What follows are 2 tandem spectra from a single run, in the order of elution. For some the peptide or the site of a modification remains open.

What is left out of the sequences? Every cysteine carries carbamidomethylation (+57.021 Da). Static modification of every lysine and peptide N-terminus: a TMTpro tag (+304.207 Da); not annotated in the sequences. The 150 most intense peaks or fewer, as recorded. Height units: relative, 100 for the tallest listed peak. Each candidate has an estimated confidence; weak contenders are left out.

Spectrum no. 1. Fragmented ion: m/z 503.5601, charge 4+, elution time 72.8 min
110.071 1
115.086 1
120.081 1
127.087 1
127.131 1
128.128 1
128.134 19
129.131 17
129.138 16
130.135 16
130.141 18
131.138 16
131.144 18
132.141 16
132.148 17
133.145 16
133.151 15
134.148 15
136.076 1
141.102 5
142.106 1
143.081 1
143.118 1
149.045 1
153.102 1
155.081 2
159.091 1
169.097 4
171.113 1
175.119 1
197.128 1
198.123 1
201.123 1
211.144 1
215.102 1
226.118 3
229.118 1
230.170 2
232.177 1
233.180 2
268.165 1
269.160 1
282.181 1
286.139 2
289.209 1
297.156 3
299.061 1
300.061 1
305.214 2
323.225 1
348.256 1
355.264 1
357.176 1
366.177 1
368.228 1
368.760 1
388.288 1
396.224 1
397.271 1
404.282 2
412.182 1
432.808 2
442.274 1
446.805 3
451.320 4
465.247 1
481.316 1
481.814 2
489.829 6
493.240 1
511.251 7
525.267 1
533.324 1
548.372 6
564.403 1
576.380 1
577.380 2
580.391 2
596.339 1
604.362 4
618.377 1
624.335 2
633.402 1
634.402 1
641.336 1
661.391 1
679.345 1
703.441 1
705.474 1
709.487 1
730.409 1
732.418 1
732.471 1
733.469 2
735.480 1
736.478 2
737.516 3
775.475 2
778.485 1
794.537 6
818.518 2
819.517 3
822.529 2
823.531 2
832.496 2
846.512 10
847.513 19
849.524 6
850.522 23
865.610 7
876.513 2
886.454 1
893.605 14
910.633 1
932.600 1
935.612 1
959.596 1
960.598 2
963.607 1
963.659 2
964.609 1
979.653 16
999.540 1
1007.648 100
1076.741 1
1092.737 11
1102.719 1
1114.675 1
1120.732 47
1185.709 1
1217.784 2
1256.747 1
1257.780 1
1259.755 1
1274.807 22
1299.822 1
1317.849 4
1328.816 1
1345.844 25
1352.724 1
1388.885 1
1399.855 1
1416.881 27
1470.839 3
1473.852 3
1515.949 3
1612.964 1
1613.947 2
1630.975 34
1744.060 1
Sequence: unassigned

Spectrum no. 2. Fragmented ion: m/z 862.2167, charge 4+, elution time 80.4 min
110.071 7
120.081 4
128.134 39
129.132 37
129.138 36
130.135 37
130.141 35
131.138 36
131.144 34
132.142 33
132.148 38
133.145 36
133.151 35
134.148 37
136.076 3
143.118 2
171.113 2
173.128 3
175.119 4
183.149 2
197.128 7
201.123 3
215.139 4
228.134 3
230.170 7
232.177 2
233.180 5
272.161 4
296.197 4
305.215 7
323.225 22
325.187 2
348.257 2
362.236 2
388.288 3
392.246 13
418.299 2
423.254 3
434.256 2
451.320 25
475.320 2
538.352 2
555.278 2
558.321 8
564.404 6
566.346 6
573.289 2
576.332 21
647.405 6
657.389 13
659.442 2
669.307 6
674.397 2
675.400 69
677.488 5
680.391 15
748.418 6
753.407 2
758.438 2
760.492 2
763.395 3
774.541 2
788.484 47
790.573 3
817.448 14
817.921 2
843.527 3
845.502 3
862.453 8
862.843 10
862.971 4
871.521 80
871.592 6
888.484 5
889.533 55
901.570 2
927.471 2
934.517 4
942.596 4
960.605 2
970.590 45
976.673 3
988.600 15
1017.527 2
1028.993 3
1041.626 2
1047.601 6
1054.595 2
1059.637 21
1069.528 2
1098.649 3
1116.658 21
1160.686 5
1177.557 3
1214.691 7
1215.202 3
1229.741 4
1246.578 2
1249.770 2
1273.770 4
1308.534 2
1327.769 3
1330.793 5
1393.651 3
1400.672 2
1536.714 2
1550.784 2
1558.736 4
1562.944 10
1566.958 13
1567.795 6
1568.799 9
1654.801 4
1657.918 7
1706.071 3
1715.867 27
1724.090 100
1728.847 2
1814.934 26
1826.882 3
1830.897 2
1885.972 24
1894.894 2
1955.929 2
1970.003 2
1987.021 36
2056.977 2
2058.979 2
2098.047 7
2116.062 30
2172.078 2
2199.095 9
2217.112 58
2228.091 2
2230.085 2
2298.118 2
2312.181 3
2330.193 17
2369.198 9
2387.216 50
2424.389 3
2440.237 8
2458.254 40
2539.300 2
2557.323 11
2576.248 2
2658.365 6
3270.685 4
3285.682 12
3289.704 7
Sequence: unassigned

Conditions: organism=Rattus norvegicus. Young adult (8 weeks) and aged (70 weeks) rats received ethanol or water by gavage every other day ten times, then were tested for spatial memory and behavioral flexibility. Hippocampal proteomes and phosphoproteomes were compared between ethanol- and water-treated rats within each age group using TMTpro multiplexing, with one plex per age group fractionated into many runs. Recorded for this sample: material: hippocampus; time: aged (70 weeks old at start); tmt mix: ethanol gavage and water gavage rats; fraction: 11. Protease for the digest: trypsin. Source instrument: Q Exactive HF.